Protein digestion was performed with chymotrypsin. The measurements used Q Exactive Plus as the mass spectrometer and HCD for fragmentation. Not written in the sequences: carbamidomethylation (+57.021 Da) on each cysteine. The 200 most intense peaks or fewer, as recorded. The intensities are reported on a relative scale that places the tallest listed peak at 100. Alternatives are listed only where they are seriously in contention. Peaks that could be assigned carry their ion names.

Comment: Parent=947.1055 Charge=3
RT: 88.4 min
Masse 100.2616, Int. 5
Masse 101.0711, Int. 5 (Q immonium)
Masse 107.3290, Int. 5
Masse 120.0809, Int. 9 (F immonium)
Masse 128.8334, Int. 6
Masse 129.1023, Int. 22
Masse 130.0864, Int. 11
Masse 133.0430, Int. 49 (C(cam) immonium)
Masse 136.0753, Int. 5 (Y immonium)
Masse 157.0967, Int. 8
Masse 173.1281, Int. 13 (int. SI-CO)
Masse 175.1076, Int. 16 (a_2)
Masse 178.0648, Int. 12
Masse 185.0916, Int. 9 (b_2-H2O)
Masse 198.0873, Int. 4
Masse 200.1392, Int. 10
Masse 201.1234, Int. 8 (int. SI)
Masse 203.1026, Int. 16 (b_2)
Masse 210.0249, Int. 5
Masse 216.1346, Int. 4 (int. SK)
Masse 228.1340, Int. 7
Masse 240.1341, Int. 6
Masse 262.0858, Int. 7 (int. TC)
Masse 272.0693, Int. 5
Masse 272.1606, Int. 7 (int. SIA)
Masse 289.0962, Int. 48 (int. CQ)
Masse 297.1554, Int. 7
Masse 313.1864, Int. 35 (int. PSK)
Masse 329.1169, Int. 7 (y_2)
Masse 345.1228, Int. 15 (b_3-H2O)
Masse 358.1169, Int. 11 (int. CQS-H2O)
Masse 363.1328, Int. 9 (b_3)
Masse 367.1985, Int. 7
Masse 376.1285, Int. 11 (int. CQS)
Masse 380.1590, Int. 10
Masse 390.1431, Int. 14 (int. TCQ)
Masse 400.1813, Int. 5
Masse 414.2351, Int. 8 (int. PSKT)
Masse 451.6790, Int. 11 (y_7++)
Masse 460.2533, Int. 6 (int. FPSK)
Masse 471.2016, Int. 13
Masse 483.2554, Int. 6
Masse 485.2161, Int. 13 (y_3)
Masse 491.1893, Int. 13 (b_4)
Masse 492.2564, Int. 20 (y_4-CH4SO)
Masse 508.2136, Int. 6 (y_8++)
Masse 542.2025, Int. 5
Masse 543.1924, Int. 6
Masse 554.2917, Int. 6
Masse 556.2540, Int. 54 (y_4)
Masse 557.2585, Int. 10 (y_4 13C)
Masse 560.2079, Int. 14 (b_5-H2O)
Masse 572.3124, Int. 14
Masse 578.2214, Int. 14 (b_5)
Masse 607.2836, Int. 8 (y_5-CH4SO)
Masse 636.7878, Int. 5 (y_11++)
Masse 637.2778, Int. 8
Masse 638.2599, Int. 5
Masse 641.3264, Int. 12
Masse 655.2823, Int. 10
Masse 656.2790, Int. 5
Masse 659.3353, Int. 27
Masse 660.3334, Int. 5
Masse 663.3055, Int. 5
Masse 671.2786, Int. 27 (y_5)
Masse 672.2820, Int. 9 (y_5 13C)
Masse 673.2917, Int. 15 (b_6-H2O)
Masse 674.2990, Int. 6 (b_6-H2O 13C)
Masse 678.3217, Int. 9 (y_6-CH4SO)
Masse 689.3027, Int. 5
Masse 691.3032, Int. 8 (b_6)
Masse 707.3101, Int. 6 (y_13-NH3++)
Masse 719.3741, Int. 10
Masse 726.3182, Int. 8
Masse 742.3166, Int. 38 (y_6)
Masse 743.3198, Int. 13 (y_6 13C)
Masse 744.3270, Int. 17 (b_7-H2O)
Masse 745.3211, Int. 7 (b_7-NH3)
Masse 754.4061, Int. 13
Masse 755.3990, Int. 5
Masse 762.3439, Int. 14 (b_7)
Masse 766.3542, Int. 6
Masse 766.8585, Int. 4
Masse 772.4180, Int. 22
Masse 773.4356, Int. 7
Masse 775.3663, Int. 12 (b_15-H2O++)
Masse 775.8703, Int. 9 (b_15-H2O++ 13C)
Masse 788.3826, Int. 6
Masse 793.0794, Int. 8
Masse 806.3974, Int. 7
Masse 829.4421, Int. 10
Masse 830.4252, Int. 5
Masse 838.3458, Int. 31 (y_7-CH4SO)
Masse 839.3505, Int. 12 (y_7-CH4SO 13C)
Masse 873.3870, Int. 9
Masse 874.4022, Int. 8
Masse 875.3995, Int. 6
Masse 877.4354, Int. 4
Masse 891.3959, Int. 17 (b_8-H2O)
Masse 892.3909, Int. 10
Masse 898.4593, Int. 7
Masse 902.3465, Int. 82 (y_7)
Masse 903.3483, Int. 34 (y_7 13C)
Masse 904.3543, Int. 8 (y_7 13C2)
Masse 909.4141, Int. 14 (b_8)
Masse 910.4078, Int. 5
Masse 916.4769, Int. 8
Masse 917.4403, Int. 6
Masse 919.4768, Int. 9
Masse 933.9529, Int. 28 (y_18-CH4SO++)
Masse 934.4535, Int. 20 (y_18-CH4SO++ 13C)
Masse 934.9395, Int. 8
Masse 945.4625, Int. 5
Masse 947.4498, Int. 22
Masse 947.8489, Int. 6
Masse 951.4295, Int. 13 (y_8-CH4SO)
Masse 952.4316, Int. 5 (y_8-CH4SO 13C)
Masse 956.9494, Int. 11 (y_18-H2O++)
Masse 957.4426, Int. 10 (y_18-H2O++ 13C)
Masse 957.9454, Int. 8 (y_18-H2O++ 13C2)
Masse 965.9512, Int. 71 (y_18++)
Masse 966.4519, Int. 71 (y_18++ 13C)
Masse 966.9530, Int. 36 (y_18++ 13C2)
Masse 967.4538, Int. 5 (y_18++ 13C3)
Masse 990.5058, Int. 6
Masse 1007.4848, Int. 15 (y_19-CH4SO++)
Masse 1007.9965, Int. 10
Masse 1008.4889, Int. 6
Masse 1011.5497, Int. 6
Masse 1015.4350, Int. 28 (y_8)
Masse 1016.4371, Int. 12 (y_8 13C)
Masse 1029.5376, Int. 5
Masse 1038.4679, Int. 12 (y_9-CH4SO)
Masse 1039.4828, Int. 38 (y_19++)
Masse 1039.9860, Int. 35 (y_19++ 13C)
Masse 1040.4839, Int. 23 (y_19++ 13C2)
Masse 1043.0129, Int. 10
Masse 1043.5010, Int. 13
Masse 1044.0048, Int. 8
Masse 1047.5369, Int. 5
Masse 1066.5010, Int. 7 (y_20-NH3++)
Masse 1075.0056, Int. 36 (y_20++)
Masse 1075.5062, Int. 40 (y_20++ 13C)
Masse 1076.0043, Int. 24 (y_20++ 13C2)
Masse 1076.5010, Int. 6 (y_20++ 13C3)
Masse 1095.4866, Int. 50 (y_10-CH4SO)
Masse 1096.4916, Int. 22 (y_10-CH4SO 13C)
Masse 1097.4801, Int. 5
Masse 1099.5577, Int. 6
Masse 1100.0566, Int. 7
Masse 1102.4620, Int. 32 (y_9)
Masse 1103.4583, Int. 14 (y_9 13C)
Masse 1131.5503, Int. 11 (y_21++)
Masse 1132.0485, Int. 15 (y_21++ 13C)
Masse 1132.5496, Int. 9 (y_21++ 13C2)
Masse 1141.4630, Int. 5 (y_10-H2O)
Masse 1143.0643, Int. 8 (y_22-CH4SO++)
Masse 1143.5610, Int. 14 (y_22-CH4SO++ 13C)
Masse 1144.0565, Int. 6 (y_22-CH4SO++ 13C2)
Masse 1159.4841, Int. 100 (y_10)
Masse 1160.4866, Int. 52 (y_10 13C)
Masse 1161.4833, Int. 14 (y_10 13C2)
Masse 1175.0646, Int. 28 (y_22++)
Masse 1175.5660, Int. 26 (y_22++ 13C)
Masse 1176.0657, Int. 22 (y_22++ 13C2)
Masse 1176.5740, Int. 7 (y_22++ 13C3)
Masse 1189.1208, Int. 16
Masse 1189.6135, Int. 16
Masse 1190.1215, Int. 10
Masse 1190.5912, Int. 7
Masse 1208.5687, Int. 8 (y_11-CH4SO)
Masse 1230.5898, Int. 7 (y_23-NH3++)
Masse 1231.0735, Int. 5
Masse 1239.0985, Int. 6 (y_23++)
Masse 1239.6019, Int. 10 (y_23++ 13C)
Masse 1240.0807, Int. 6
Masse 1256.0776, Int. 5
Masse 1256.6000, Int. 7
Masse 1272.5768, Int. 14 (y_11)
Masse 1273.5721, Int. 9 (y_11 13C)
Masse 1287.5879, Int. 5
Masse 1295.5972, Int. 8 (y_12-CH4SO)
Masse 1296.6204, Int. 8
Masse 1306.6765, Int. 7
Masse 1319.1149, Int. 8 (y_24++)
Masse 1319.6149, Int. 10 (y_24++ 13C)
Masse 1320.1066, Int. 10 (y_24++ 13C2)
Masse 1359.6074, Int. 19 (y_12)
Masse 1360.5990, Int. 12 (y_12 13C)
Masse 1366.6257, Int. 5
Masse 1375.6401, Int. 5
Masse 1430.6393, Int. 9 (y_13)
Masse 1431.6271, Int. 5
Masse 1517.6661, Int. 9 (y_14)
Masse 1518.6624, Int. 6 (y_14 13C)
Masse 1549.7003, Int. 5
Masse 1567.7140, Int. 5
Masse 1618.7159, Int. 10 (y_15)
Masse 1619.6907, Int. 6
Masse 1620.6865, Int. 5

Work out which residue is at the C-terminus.
Tyrosine, Y.

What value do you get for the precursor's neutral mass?
2838.295 Da. Working: subtract the proton mass 1.00728 from the m/z, then multiply by 3.

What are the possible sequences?
TTCQSIAFPSKTSASIGSLCADARM[Oxidation]Y
ID confidence: 99%

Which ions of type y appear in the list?
y2, y3, y4, y5, y6, y7, y8, y9, y10, y11, y12, y13, y14, y15, y18, y19, y20, y21, y22, y23 and y24.

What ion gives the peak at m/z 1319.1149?
You are looking at y_24++ at m/z 1319.1149, which corresponds to the last 24 residues (CQSIAFPSKTSASIGSLCADARMY), charge 2+.